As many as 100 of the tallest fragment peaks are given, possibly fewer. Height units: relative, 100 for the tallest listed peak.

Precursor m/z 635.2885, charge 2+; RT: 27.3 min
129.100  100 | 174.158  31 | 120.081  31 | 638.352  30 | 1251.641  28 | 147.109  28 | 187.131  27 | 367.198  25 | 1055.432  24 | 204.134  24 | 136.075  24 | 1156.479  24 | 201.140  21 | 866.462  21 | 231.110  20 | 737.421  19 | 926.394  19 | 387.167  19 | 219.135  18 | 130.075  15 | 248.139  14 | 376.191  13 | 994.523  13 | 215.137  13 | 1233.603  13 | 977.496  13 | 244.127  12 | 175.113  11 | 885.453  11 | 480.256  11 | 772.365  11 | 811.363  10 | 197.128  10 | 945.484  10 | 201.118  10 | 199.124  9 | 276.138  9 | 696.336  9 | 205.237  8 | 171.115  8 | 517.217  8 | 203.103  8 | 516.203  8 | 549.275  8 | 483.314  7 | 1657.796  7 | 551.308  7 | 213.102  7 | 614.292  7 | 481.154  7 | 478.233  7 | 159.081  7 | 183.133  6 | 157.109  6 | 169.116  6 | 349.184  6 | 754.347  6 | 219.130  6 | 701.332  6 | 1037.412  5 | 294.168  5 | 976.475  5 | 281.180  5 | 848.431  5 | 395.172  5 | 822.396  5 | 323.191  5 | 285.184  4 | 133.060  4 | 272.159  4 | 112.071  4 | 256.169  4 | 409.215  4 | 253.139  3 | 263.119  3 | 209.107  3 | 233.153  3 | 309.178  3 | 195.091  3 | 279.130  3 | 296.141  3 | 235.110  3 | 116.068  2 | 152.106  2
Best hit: ITEDDFAEMAK (prob. 0.99)
Formula: C54H84N12O21S | Error: +2.3 ppm | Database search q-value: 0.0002 | Observed mass: 1268.562 Da | Residues whose order the peaks leave open: M9-K11
Ions assigned: 120.081 -> immonium F | 129.100 -> y1-H2O | 197.128 -> b2-H2O | 215.137 -> b2 | 349.184 -> y3 | 478.233 -> y4 | 549.275 -> y5 | 696.336 -> y6 | 811.363 -> y7 | 926.394 -> y8 | 1037.412 -> y9-H2O | 1055.432 -> y9 | 1156.479 -> y10

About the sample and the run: Protease used: trypsin.